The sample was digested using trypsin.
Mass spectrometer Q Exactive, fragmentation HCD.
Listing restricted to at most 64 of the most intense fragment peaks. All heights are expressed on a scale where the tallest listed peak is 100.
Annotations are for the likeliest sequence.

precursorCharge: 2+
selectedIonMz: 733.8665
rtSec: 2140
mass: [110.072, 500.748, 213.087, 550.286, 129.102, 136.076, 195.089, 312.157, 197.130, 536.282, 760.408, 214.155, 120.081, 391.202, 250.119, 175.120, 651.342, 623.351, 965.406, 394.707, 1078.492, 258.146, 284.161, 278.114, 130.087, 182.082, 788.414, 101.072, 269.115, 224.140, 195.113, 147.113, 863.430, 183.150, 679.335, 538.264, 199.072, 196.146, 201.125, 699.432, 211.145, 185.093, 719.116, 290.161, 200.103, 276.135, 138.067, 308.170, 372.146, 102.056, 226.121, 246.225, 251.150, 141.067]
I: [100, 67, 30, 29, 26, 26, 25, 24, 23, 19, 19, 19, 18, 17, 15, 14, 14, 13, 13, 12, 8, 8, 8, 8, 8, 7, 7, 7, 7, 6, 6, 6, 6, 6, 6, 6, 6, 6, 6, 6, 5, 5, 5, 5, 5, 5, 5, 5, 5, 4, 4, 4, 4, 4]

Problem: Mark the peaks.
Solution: 182.08: y1 +Y; 269.12: y2 +S; 679.34: y6; 195.09: b2 +HG; 308.17: b3 +I; 538.26: b5 +TE; 651.34: b6 +L; 788.41: b7 +H; 394.71: b7++; 500.75: b9++ +PD; 550.29: b10++ +V; 290.16: b3-H2O; 623.35: a6; 185.09: internal PD-CO; 213.09: internal PD; 251.15: internal LH; 312.16: internal PDV; 102.06: immonium E; 110.07: immonium H; 136.08: immonium Y

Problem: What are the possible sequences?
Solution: HGITELHPDVVSY
Confidence: very strong

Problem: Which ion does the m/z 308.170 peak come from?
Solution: Peak at m/z 308.170, assigned b3: the first 3 residues (HGI), charge 1+.